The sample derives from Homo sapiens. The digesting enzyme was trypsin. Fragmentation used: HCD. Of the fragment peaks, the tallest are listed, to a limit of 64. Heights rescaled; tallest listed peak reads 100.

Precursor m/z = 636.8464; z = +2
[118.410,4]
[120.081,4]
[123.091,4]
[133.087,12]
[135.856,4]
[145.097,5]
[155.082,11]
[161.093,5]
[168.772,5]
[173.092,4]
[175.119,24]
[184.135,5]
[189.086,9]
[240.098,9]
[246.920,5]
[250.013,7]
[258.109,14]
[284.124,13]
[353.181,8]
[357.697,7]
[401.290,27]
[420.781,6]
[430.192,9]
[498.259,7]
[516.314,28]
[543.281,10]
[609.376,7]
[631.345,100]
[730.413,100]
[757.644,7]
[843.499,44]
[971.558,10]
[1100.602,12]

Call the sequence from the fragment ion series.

Neutral precursor mass: 1271.678 Da, from m/z 636.8464 at charge 2+.

Starting from water plus a proton (19.018), the y series reads from the C-terminus:
y1 175.119: +156.101 = R
y3 401.290: +226.171 = tentatively L/I + L/I
y4 516.314: +115.024 = D
y5 631.345: +115.031 = tentatively D
y6 730.413: +99.068 = V
y7 843.499: +113.086 = L/I
y8 971.558: +128.059 = Q
y9 1100.602: +129.044 = E
Beyond the last y ion, up to the whole peptide (MH+): 172.08 = a gap, perhaps A + T

Reading the b ions from the N-terminus, with a proton (1.007) as the start:
b2 173.092: +172.085 = a gap, perhaps A + T
b4 430.192: +257.100 = a gap, perhaps A + W, or C(+57.02) + P, or E + Q
b5 543.281: +113.089 = L/I

Combined: <172.085>EQLV<115.031>D<226.171>R. These steps give only the mass of each gap. L = Leu or Ile.

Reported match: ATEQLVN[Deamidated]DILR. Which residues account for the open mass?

The gap of 172.085 is AT, calculated 172.085.
The gap of 115.031 is N[Deamidated], calculated 115.027.
The gap of 226.171 is IL, calculated 226.168.
The whole peptide comes to 1271.672 Da, against 1271.678 measured.

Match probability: 0.99
Peak labels: 145.10: a(2) | 155.08: b(2)-18 | 173.09: b(2) | 175.12: y(1) | 240.10: EQ-18 internal | 258.11: EQ internal | 284.12: b(3)-18 | 401.29: y(3) | 430.19: b(4) | 516.31: y(4) | 543.28: b(5) | 631.35: y(5) | 730.41: y(6) | 843.50: y(7) | 971.56: y(8) | 1100.60: y(9)